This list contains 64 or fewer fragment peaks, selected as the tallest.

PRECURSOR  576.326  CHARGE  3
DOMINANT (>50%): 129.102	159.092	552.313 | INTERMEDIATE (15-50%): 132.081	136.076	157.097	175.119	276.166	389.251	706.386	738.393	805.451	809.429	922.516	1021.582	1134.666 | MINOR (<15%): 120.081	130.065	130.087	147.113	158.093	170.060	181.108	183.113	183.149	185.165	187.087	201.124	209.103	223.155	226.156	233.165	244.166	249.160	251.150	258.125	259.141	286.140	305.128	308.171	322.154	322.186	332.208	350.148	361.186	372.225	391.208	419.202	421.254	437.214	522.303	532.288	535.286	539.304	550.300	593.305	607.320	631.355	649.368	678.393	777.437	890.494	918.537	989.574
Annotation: y1 +R at 175.119, y2 +T at 276.166, y3 +L at 389.251, y4 +Y at 552.313, y5 +W at 738.393, y6 +A at 809.429, y7 +L at 922.516, y8 +V at 1021.582, y9 +L at 1134.666, b2 +GV at 157.097, b3 +E at 286.140, b6 +VAH at 593.305, b7 +L at 706.386, b8 +V at 805.451, b9 +L at 918.537, b10 +A at 989.574, y1-NH3 at 158.093, y2-NH3 at 259.141, y3-NH3 at 372.225, y4-NH3 at 535.286, y5-NH3^2+ at 361.186, a2 at 129.102, a7 at 678.393, int(AH-CO) at 181.108, int(AH) at 209.103, int(HL-CO) at 223.155, int(HL) at 251.150, int(AW) at 258.125, int(VAH) at 308.171, int(WY-CO) at 322.154, int(AHL) at 322.186, int(WY) at 350.148, int(VAHL) at 421.254, int(EVAH) at 437.214, imm(Y) at 136.076, imm(W) at 159.092
Suggested sequence: GVEVAHLVLAWYLTR (0.99)
Molecular formula: C82H127N21O20 | Calculated monoisotopic mass: 1725.9566 Da | Matched intensity: 79% | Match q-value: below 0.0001 | From protein: Protein IolS (iolS, A0A0B6AM42) | Taxon: Priestia megaterium

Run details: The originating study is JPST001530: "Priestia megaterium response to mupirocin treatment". Sample organism: Priestia megaterium NBRC 15308 = ATCC 14581. Proteomic analysis of Priestia megaterium cells on a Q Exactive mass spectrometer. Sample details: strain: NBRC 15308 (ATCC 14581). The proteins underwent trypsin digestion. MS/MS acquired on Q Exactive.